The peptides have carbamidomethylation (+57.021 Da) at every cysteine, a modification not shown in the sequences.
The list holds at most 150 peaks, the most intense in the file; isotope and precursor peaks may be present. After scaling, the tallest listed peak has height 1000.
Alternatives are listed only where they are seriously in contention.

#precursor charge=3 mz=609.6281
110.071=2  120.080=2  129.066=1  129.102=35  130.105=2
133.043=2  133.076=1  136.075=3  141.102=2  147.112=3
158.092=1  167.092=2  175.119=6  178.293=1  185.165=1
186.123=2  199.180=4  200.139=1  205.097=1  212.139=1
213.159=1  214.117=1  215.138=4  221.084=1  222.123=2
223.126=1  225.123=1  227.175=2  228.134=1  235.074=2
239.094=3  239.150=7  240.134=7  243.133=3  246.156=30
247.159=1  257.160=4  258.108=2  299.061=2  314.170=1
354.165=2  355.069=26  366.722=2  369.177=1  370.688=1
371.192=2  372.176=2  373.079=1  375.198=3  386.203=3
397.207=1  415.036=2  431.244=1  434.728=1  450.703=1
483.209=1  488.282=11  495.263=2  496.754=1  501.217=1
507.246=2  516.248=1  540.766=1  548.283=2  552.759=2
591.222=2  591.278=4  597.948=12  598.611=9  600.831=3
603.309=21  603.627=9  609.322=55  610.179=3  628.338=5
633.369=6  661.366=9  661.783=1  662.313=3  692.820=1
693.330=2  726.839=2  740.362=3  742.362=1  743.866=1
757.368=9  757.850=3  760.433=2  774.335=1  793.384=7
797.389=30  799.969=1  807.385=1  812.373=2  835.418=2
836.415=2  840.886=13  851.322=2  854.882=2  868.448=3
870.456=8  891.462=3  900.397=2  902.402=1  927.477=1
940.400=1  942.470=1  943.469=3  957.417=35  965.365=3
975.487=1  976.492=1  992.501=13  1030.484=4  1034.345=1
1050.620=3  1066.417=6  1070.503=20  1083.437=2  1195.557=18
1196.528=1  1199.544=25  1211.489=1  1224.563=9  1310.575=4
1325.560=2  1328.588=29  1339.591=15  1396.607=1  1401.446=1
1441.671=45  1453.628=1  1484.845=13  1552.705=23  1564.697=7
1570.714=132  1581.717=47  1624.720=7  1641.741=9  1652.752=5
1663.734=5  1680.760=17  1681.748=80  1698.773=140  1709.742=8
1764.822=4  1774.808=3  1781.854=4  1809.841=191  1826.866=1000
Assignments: none
Assignment: unassigned

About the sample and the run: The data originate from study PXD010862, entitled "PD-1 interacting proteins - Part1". Species: Mus musculus. Sample conditions: material: CD4+ effector T cells; extract: Strep-Tactin affinity purification of PD-1 complexes. Protease used: trypsin. Instrument | Orbitrap Fusion Lumos. Fragments with a clear isotope pattern were recalculated as singly charged ions.